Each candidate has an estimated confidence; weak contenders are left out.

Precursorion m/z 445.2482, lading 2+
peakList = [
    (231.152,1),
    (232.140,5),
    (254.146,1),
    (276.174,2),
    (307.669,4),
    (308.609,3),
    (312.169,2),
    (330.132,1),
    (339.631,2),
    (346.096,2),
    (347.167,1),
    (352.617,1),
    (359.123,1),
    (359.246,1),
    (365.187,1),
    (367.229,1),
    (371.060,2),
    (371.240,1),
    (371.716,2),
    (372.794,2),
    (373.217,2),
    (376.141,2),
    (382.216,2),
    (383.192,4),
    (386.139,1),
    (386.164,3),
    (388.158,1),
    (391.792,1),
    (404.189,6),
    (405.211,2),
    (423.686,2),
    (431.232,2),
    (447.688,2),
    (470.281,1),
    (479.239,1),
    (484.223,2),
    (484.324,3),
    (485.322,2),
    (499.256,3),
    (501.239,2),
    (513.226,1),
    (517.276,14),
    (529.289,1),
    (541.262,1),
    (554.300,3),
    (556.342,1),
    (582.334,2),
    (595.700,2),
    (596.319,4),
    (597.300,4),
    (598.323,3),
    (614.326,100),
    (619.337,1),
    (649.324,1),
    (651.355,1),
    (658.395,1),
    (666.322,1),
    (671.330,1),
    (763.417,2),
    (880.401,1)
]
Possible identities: unidentified
Observed mass: 888.482 Da

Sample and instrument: The sample under study is from Caulobacter vibrioides NA1000. Recorded for this sample: strain: NA1000; material: whole cells. Protease: trypsin. What were the spectra measured on? timsTOF Pro.